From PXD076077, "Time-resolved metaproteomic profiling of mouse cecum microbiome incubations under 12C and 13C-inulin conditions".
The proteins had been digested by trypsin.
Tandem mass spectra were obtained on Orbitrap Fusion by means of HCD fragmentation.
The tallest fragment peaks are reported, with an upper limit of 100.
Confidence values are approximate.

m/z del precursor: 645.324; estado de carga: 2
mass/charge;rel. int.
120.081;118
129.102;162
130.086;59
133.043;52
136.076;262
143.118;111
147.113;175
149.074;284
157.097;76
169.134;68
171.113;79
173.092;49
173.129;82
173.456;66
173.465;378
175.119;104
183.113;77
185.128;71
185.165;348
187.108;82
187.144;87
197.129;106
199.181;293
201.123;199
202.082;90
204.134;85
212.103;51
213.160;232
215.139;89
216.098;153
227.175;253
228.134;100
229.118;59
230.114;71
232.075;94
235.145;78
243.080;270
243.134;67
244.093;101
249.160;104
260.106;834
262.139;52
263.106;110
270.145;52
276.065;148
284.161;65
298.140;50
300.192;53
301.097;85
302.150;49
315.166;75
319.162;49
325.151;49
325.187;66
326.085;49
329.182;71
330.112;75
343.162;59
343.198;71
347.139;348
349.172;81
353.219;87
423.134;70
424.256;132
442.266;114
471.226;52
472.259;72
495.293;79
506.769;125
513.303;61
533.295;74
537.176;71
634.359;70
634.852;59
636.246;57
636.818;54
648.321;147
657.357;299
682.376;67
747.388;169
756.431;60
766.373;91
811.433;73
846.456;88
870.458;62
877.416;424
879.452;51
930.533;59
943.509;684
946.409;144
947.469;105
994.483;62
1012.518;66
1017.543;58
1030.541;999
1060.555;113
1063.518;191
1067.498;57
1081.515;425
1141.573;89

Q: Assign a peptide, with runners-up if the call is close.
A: {"MQSPVVDALSDK": "firm, 99%"}

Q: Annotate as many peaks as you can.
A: 147.113 -> y1; 262.139 -> y2; 349.172 -> y3; 533.295 -> y5; 648.321 -> y6; 747.388 -> y7; 846.456 -> y8; 943.509 -> y9; 472.259 -> y9²⁺; 1030.541 -> y10; 260.106 -> b2; 347.139 -> b3; 129.102 -> y1-H2O; 130.086 -> y1-NH3; 506.769 -> y10-H2O²⁺; 1141.573 -> y11-NH3; 243.080 -> b2-NH3; 330.112 -> b3-NH3; 284.161 -> int. SPV

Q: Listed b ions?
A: b2 and b3.

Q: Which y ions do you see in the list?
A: y1, y2, y3, y5, y6, y7, y8, y9 and y10.